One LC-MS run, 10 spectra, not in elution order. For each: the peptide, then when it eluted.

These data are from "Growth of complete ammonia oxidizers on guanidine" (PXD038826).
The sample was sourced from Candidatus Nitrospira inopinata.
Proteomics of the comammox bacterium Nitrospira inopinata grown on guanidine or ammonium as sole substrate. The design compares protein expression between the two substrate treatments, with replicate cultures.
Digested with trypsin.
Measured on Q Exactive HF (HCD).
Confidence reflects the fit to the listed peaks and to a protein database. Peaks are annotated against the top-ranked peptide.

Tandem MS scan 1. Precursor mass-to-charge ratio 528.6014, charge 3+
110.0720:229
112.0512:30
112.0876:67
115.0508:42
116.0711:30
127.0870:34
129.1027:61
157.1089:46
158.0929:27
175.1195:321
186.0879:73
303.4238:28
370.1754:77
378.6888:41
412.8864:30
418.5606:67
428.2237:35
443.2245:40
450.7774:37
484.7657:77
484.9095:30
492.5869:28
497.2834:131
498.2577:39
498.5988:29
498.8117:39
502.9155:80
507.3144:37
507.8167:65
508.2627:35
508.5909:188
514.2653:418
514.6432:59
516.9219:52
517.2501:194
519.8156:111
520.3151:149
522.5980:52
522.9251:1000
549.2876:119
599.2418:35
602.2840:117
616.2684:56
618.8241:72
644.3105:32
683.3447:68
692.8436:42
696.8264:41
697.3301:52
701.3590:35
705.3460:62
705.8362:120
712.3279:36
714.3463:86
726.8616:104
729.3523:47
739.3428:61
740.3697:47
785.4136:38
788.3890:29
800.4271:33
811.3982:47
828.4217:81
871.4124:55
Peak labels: y1 +R at 175.1195 | y5²⁺ at 378.6888 | y6²⁺ +V at 428.2237 | y7²⁺ +I at 484.7657 | y8²⁺ +E at 549.2876 | y9³⁺ +R at 418.5606 | b1 +[Carbamyl]-A at 115.0508 | b5 at 616.2684 | b6 +I at 729.3523 | b7 +V at 828.4217 | b11²⁺ at 705.3460 | y1-H2O at 157.1089 | y1-NH3 at 158.0929 | y4-NH3 at 602.2840 | y5-NH3 at 739.3428 | y5-NH3²⁺ at 370.1754 | y9-NH3²⁺ at 618.8241 | y10-NH3²⁺ at 683.3447 | y11-NH3²⁺ at 726.8616 | b5-NH3 at 599.2418 | b6-NH3 at 712.3279 | b7-NH3 at 811.3982 | b11-NH3²⁺ at 696.8264 | a6 at 701.3590 | a7 at 800.4271 | p-H2O³⁺ at 522.5980 | p-NH3³⁺ at 522.9251 | H immonium at 110.0720 | R-NH3 immonium at 112.0876 | b11-NH3²⁺ 13C at 697.3301
Rank 1: [Carbamyl]-ASEREIVHC[Carbamidomethyl]QRR, probability 0.85
Recorded at 11.2 min

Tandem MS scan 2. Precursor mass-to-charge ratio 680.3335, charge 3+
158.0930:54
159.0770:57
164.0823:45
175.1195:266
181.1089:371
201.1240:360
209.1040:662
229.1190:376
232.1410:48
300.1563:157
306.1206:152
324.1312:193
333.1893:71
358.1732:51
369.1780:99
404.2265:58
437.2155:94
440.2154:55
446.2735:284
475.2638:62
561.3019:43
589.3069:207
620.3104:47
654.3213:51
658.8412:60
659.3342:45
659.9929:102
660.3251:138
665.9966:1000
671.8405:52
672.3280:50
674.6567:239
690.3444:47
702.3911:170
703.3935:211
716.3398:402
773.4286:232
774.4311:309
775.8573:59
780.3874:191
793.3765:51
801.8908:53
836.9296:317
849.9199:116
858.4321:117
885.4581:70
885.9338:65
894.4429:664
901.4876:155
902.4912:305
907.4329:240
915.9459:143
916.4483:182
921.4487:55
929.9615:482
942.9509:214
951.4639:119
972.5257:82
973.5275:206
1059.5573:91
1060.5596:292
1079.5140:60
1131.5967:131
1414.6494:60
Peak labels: y1 +R at 175.1195 | y4 +VTA at 446.2735 | y5 +D at 561.3019 | y6 +E at 690.3444 | y12²⁺ at 716.3398 | y13²⁺ +K[Carbamyl] at 801.8908 | y14²⁺ +L at 858.4321 | y15²⁺ +D at 915.9459 | y16²⁺ +A at 951.4639 | b2 +HA at 209.1040 | b3 +D at 324.1312 | b4 +L at 437.2155 | y1-NH3 at 158.0930 | y6-H2O at 672.3280 | y8-NH3 at 916.4483 | y9-NH3 at 1079.5140 | y12-NH3 at 1414.6494 | y13-NH3²⁺ at 793.3765 | y14-NH3²⁺ at 849.9199 | y15-NH3²⁺ at 907.4329 | y16-NH3²⁺ at 942.9509 | b3-H2O at 306.1206 | a2 at 181.1089 | p-NH3³⁺ at 674.6567 | internal ADL at 300.1563
Rank 1: HADLK[Carbamyl]GFMYSREDVTAR, probability 0.90
Recorded at 31.4 min

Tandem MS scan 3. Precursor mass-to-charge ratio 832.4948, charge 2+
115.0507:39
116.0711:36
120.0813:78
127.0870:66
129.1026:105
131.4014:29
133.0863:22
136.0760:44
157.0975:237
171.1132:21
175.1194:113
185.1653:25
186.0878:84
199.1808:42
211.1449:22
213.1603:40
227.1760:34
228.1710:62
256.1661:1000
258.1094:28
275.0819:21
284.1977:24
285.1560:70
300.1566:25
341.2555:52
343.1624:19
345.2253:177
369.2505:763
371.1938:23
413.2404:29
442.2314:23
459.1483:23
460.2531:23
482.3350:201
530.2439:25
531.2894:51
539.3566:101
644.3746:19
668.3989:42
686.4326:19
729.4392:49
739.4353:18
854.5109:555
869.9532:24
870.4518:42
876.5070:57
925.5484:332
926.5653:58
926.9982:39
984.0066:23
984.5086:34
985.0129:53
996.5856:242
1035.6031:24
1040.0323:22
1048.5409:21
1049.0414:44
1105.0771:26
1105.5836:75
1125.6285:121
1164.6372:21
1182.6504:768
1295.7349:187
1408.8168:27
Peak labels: y1 +R at 175.1194 | y3 +AV at 345.2253 | y4 +D at 460.2531 | y5 +A at 531.2894 | y6 +I at 644.3746 | y8 +PL at 854.5109 | y9 +A at 925.5484 | y10 +A at 996.5856 | y11 +E at 1125.6285 | y12 +G at 1182.6504 | y13 +I at 1295.7349 | y14 +L at 1408.8168 | b1 +[Carbamyl]-L at 157.0975 | b2 +V at 256.1661 | b3 +L at 369.2505 | b4 +I at 482.3350 | b5 +G at 539.3566 | b6 +E at 668.3989 | b7 +A at 739.4353 | y12-H2O at 1164.6372 | a1 at 129.1026 | a2 at 228.1710 | a3 at 341.2555 | internal IG at 171.1132 | internal VL-CO at 185.1653 | internal LI-CO at 199.1808 | internal PL at 211.1449 | internal VL at 213.1603 | internal LI at 227.1760 | internal GEA at 258.1094 | internal LIG at 284.1977 | internal IGE at 300.1566 | internal IGEA at 371.1938 | internal LIGE at 413.2404
Rank 1: [Carbamyl]-LVLIGEAAPLIADAVR, probability 0.90
Recorded at 91.4 min

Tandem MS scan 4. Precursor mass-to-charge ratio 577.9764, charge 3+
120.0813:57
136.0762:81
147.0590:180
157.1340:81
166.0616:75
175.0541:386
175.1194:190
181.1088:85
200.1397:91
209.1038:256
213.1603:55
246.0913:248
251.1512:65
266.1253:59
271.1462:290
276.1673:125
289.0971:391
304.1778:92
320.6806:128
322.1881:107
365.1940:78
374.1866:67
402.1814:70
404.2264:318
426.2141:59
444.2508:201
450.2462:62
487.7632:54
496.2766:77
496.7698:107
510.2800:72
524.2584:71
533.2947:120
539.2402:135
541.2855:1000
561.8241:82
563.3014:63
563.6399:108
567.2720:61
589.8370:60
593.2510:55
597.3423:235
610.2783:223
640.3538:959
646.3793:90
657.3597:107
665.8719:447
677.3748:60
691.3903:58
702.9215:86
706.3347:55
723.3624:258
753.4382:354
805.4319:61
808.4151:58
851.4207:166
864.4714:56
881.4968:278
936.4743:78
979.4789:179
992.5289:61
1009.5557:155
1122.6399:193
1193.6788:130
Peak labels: y1 +R at 175.1194 | y2 +T at 276.1673 | y3 +Q at 404.2264 | y4 +H at 541.2855 | y4²⁺ at 271.1462 | y5 +V at 640.3538 | y5²⁺ at 320.6806 | y6 +I at 753.4382 | y7 +Q at 881.4968 | y8 +Q at 1009.5557 | y9 +L at 1122.6399 | y9²⁺ at 561.8241 | y10 +A at 1193.6788 | y10²⁺ at 597.3423 | y11²⁺ +H at 665.8719 | y11³⁺ at 444.2508 | b1 +[Carbamyl]-M at 175.0541 | b2 +N at 289.0971 | b3 +I at 402.1814 | b4 +H at 539.2402 | b5 +A at 610.2783 | b6 +L at 723.3624 | b7 +Q at 851.4207 | b7²⁺ at 426.2141 | b8 +Q at 979.4789 | y4-NH3 at 524.2584 | y7-NH3 at 864.4714 | y8-NH3 at 992.5289 | y8-H2O²⁺ at 496.2766 | y8-NH3²⁺ at 496.7698 | y11-NH3²⁺ at 657.3597 | b5-NH3 at 593.2510 | b6-NH3 at 706.3347 | a1 at 147.0590 | a3 at 374.1866 | internal HA-CO at 181.1088 | internal HA at 209.1038 | internal IV at 213.1603 | internal IH at 251.1512 | internal HQ at 266.1253 | internal IHA at 322.1881 | internal NIH at 365.1940 | internal HALQ at 450.2462
Rank 1: [Carbamyl]-MNIHALQQIVHQTR, probability 0.90
Recorded at 41.7 min

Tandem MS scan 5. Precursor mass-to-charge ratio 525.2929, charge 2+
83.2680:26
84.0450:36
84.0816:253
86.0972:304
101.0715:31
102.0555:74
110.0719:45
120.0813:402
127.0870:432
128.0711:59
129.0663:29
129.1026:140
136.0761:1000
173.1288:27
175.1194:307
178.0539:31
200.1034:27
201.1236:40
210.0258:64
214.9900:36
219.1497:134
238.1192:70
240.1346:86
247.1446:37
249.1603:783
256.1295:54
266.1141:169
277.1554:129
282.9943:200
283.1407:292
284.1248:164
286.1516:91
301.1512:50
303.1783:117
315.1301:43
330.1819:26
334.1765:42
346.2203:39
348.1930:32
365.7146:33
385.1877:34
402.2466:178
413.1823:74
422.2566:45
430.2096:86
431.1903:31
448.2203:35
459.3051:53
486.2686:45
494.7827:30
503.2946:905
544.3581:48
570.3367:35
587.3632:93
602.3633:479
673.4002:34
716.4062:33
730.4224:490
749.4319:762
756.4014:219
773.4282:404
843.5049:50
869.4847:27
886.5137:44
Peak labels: y1 +R at 175.1194 | y2 +K[Carbamyl] at 346.2203 | y3 +I at 459.3051 | y4 +Q at 587.3632 | y5 +E at 716.4062 | y6 +G at 773.4282 | y7 +L at 886.5137 | b2 +YL at 277.1554 | b3 +G at 334.1765 | y4-NH3 at 570.3367 | y6-NH3 at 756.4014 | y7-NH3 at 869.4847 | a2 at 249.1603 | internal GEQ at 315.1301 | E-H2O immonium at 84.0450 | L/I immonium at 86.0972 | Q immonium at 101.0715 | E immonium at 102.0555 | Y immonium at 136.0761
Rank 1: YLGEQIK[Carbamyl]R, probability 0.90
Recorded at 21.0 min

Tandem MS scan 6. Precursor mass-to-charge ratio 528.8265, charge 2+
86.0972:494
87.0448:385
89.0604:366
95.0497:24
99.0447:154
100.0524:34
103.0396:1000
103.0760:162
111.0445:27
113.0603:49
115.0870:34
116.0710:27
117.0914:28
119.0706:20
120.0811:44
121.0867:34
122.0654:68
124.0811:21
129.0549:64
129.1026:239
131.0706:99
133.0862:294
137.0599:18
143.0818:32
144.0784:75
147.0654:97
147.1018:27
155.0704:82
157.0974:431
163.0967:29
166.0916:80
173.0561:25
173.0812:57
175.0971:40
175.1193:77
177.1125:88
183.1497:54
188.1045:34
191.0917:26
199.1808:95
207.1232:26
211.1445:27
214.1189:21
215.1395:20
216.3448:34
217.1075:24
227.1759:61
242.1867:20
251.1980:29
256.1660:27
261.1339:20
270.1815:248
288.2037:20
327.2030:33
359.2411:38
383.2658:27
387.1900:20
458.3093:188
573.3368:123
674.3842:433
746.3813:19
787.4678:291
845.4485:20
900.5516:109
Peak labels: y1 +R at 175.1193 | y2 +L at 288.2037 | y3 +A at 359.2411 | y4 +V at 458.3093 | y5 +D at 573.3368 | y6 +T at 674.3842 | y7 +I at 787.4678 | y8 +L at 900.5516 | b1 +[Carbamyl]-L at 157.0974 | b2 +L at 270.1815 | b3 +I at 383.2658 | a1 at 129.1026 | a2 at 242.1867 | internal TDVA at 387.1900 | L/I immonium at 86.0972
Rank 1: [Carbamyl]-LLITDVALR, probability 0.90
Recorded at 67.8 min

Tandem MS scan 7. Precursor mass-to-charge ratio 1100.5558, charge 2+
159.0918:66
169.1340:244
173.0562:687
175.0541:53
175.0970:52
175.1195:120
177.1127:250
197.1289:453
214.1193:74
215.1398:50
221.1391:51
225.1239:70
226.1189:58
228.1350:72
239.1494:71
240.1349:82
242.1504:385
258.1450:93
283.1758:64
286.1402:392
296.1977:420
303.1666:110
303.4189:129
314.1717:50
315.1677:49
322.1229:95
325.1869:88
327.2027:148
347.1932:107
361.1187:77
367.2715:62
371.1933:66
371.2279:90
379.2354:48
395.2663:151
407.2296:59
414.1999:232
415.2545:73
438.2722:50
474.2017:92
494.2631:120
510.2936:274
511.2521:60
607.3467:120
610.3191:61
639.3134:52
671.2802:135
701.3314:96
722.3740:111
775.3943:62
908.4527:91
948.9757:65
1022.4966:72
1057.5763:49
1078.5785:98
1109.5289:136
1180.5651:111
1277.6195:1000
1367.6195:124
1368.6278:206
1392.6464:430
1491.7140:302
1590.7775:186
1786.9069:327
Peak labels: y3 +AEK at 347.1932 | y4 +F at 494.2631 | y5 +L at 607.3467 | y6 +D at 722.3740 | y7 +W at 908.4527 | y8 +N at 1022.4966 | y9 +S at 1109.5289 | y10 +A at 1180.5651 | y11 +P at 1277.6195 | y11²⁺ at 639.3134 | y12 +D at 1392.6464 | y13 +V at 1491.7140 | y14 +V at 1590.7775 | y16 +PV at 1786.9069 | b1 +[Carbamyl]-E at 173.0562 | b2 +I at 286.1402 | b3 +Q at 414.1999 | b4 +P at 511.2521 | b5 +V at 610.3191 | y17-H2O²⁺ at 948.9757 | a2 at 258.1450 | internal PV-CO at 169.1340 | internal PV at 197.1289 | internal QP at 226.1189 | internal IQ at 242.1504 | internal PVV at 296.1977 | internal VVD at 314.1717 | internal QPV at 325.1869 | internal PVVV at 395.2663 | internal IQPV at 438.2722 | internal PVVVD at 510.2936 | internal PASNWD at 671.2802 | W immonium at 159.0918
Rank 1: [Carbamyl]-EIQPVVVDPASNWDLFAEK, probability 0.90
Recorded at 75.8 min

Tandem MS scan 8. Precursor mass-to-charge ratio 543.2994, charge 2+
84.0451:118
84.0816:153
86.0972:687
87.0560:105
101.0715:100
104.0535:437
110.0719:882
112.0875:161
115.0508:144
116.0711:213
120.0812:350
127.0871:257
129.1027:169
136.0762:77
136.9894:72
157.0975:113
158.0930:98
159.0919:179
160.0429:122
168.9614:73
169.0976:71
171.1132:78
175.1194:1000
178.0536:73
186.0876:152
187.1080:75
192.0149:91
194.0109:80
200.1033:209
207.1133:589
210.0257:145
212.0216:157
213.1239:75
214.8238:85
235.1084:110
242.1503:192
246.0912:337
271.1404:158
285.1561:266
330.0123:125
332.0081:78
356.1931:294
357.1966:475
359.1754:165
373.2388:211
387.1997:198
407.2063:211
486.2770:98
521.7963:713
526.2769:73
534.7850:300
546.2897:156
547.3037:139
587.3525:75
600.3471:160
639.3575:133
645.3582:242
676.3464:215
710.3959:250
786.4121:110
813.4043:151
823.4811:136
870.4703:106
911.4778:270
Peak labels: y1 +R at 175.1194 | y3 +PD at 387.1997 | y8²⁺ at 486.2770 | b1 +[Carbamyl]-A at 115.0508 | b2 +M at 246.0912 | b3 +L at 359.1754 | b8 at 911.4778 | y1-NH3 at 158.0930 | y4-NH3 at 526.2769 | y5-NH3 at 639.3575 | y6-NH3 at 710.3959 | y7-NH3 at 823.4811 | a1 at 87.0560 | p-NH3²⁺ at 534.7850 | L/I immonium at 86.0972 | M immonium at 104.0535 | R-NH3 immonium at 112.0875
Rank 1: [Carbamyl]-AMLALRPDR, probability 0.90
Recorded at 35.3 min

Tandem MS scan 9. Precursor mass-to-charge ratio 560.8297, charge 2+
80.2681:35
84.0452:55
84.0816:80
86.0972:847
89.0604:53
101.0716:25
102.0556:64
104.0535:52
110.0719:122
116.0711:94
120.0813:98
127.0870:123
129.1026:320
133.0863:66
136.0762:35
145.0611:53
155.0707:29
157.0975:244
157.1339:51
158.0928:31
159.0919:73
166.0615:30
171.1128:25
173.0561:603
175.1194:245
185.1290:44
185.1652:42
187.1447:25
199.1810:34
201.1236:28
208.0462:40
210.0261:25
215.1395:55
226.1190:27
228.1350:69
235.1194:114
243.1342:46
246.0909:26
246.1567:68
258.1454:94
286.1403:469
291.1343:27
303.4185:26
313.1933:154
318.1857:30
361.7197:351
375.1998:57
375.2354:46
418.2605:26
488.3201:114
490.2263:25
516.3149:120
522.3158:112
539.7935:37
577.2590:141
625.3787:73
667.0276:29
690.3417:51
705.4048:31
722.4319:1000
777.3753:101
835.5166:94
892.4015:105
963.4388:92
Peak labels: y1 +R at 175.1194 | y3 +TV at 375.2354 | y4 +L at 488.3201 | y5 +H at 625.3787 | y5²⁺ at 313.1933 | y6 +P at 722.4319 | y6²⁺ at 361.7197 | y7 +I at 835.5166 | y7²⁺ at 418.2605 | b1 +[Carbamyl]-E at 173.0561 | b2 +I at 286.1403 | y1-NH3 at 158.0928 | y6-NH3 at 705.4048 | a1 at 145.0611 | a2 at 258.1454 | internal LT-CO at 187.1447 | internal TV at 201.1236 | internal LT at 215.1395 | internal PH at 235.1194 | E-H2O immonium at 84.0452 | L/I immonium at 86.0972 | E immonium at 102.0556 | H immonium at 110.0719
Rank 1: [Carbamyl]-EIIPHLTVR, probability 0.90
Recorded at 41.7 min

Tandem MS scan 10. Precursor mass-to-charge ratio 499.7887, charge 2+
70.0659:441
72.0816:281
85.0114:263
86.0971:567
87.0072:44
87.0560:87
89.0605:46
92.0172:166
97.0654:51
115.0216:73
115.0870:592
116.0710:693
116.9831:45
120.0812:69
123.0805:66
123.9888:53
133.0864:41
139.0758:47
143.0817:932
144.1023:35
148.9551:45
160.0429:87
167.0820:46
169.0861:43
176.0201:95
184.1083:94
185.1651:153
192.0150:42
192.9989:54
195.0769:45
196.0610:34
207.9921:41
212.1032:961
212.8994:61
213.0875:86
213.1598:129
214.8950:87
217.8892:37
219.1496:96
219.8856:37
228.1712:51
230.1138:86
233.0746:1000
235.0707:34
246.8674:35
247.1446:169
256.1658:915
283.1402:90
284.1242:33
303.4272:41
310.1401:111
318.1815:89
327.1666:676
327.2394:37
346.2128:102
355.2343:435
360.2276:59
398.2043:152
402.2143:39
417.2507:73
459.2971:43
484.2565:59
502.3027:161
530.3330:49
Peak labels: y1 +P at 116.0710 | y2 +N at 230.1138 | y3 +P at 327.1666 | y4 +A at 398.2043 | b1 +[Carbamyl]-V at 143.0817 | b2 +L at 256.1658 | b3 +V at 355.2343 | b4 +F at 502.3027 | y2-H2O at 212.1032 | y2-NH3 at 213.0875 | y3-NH3 at 310.1401 | a1 at 115.0870 | a2 at 228.1712 | a3 at 327.2394 | internal LV-CO at 185.1651 | internal LV at 213.1598 | internal VF-CO at 219.1496 | internal VF at 247.1446 | internal APN at 283.1402 | internal FVA at 318.1815 | internal VFV at 346.2128 | internal LVF at 360.2276 | internal VFVA at 417.2507 | internal LVFV at 459.2971 | P immonium at 70.0659 | V immonium at 72.0816 | L/I immonium at 86.0971 | N immonium at 87.0560 | F immonium at 120.0812
Rank 1: [Carbamyl]-VLVFVAPNP, probability 0.90
Recorded at 87.9 min